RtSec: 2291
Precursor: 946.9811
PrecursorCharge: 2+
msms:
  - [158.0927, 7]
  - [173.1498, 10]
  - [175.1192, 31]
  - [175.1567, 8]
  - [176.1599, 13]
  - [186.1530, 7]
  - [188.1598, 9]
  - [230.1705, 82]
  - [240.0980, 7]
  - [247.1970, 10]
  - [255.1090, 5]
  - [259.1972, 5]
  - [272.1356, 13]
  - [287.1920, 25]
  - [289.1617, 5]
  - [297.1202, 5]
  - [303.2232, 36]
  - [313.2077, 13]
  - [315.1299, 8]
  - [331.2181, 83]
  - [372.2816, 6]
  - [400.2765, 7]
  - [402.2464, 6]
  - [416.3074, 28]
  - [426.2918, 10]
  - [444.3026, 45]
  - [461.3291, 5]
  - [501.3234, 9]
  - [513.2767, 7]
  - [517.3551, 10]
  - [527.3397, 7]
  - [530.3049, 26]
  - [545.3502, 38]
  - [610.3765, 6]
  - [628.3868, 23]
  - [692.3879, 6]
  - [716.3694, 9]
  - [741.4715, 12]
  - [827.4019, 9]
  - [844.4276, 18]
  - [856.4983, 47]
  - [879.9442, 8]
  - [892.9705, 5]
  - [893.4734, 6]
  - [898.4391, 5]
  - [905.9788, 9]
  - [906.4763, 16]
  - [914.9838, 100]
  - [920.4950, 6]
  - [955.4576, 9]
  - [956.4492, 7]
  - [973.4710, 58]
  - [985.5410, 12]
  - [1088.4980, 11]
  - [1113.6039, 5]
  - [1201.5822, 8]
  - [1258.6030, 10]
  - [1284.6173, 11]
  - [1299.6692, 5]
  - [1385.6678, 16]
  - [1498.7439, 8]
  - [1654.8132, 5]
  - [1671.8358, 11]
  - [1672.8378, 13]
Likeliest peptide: [TMT6plex]-TITM[Oxidation]LDEQGEQLNR - 99%
PTMs: a TMT 6/10/11-plex tag on the N-terminus and oxidation on M4; Chemical formula: C75[13C]4H134N21[15N]O29S; Calculated monoisotopic mass: 1891.9512 Da; Precursor mass error: -1.9 ppm; Backbone bonds with an ion: 12 of 13; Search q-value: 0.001; Protein's organism: Mus musculus; Observed mass: 1891.948 Da; Order not shown by the fragments: G9-E10
Ion assignments: 175.1192 y_1, 289.1617 y_2, 402.2464 y_3, 530.3049 y_4, 716.3694 y_6, 844.4276 y_7, 973.4710 y_8, 1088.4980 y_9, 1201.5822 y_10, 331.2181 b_1, 444.3026 b_2, 545.3502 b_3, 692.3879 b_4, 920.4950 b_6, 158.0927 y_1-NH3, 272.1356 y_2-NH3, 513.2767 y_4-NH3, 827.4019 y_7-NH3, 955.4576 y_8-H2O, 956.4492 y_8-NH3, 1284.6173 y_11-CH4SO, 1385.6678 y_12-CH4SO, 1498.7439 y_13-CH4SO, 426.2918 b_2-H2O, 527.3397 b_3-H2O, 628.3868 b_4-CH4SO, 741.4715 b_5-CH4SO, 856.4983 b_6-CH4SO, 985.5410 b_7-CH4SO, 1113.6039 b_8-CH4SO, 1299.6692 b_10-CH4SO, 303.2232 a_1, 416.3074 a_2, 517.3551 a_3, 914.9838 p-CH4SO(2+), 297.1202 EQG-H2O internal, 315.1299 EQG internal, 230.1705 intact tag

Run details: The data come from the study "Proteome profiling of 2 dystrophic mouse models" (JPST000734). Source species: Mus musculus. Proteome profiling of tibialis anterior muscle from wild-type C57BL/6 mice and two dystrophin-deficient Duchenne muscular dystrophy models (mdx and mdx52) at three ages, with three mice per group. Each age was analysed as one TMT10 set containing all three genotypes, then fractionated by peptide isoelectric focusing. Sample details: strain: C57BL/6 background; material: tibialis anterior muscle; health: mixed: healthy and Duchenne muscular dystrophy models; multiplexed genotypes: wild type, mdx, mdx52 (3 mice each); fraction: IEF fraction 26. Digested with trypsin. Peptides were fragmented with HCD and the spectra were recorded on Q Exactive.